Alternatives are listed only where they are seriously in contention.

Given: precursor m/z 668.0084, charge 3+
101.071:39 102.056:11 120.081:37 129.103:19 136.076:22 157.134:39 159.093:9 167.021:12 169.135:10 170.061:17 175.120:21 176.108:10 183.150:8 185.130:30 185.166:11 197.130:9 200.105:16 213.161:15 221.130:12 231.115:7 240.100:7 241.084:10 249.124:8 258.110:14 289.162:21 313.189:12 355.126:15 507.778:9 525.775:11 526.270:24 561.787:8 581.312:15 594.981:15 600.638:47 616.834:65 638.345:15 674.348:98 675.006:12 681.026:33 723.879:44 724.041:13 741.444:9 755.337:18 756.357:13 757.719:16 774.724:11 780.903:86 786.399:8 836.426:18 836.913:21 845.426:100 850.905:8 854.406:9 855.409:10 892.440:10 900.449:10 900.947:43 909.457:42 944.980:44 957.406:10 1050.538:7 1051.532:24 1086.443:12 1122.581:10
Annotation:
m/z 175.120: y1
m/z 289.162: y2
m/z 507.778: y8²⁺
m/z 581.312: y9²⁺
m/z 616.834: y10²⁺
m/z 674.348: y11²⁺
m/z 723.879: y12²⁺
m/z 780.903: y13²⁺
m/z 845.426: y14²⁺
m/z 909.457: y15²⁺
m/z 944.980: y16²⁺
m/z 185.130: b2
m/z 313.189: b3
m/z 249.124: y4-H2O²⁺
m/z 836.426: y14-H2O²⁺
m/z 836.913: y14-NH3²⁺
m/z 900.449: y15-H2O²⁺
m/z 900.947: y15-NH3²⁺
m/z 157.134: a2
m/z 185.166: int LV-CO
m/z 200.105: int AQ
m/z 213.161: int LV
m/z 231.115: int VM
m/z 240.100: int QE-H2O
m/z 258.110: int QE
m/z 101.071: imm Q
m/z 102.056: imm E
m/z 120.081: imm F
Best hit: LAQENVDAFLVMRPENR, probability 0.90
Modified residues: none
Chemical formula: C86H140N26O27S
Monoisotopic mass: 2001.0102 Da
Explained intensity: 63%
Backbone bonds with an ion: 11 of 16
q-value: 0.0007
Protein match: Xaa-Pro aminopeptidase (SAMN02745219_01744, A0A1M6GIC1)
Observed mass: 2001.003 Da

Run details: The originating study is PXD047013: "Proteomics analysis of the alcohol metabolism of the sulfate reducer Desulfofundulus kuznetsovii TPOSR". Origin (species): Desulfofundulus sp. TPOSR. The sample: strain: TPOSR (DSM 110707); genome: GCF_011393055.1; material: cells; treatment: lactate (20 mM) as electron donor; time: mid-exponential phase. Cleavage enzyme: trypsin. The spectra come from Orbitrap Exploris 480, and fragmentation was by HCD.